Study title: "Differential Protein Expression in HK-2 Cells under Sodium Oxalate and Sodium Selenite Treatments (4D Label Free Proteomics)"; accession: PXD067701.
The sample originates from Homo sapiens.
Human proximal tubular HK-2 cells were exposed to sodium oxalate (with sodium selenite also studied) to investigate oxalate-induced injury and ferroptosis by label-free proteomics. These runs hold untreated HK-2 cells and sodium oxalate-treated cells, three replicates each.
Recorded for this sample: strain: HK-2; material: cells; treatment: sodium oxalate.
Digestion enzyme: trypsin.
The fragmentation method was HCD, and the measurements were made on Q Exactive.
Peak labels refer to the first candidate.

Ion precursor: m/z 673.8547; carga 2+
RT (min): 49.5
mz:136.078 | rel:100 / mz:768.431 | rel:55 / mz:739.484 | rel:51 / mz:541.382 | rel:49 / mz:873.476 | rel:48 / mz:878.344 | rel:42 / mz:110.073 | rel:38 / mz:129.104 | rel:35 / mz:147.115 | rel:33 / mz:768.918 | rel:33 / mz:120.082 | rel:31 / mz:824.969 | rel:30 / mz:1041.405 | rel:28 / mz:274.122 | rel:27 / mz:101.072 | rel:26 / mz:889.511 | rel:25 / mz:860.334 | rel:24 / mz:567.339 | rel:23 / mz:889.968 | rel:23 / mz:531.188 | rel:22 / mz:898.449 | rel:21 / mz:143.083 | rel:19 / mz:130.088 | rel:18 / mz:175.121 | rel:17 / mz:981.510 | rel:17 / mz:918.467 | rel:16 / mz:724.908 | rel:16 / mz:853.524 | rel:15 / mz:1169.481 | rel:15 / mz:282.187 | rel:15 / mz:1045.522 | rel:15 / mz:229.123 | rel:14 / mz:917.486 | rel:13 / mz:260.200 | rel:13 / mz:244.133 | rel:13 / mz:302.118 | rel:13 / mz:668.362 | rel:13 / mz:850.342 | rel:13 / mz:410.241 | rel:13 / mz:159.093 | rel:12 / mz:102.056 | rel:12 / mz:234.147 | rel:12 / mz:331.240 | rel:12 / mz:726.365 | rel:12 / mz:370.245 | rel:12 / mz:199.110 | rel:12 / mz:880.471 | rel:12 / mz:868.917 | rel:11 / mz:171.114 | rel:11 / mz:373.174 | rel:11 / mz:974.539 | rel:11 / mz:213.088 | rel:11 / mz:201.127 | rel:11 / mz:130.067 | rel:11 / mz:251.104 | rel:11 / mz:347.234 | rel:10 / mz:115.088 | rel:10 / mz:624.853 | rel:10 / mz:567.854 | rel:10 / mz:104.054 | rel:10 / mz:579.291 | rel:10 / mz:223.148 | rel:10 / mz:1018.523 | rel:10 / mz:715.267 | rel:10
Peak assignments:
- Q immonium, 101.072
- E immonium, 102.056
- M immonium, 104.054
- a2, 115.088
- y1-H2O, 129.104
- y1-NH3, 130.088
- b2, 143.083
- y1, 147.115
- W immonium, 159.093
- a3, 244.133
- y2, 260.200
- y3, 331.240
- b4, 373.174
- y7, 873.476
Call: AAETTPMWQALK
Certainty: good, 85%
Lower-ranked matches: another sequence or form [speculative, 15%]
Mods: none
Elemental formula: C60H95N15O18S
Calculated mass: 1345.6700 Da
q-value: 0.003
Source protein: Adenosine 3'-phospho 5'-phosphosulfate transporter 1 (SLC35B2, Q8TB61)
Position in protein: 100-111
Observed mass: 1345.695 Da
Specificity: one end was not made by the enzyme
Order taken from the database: E3-T4, P6-Q9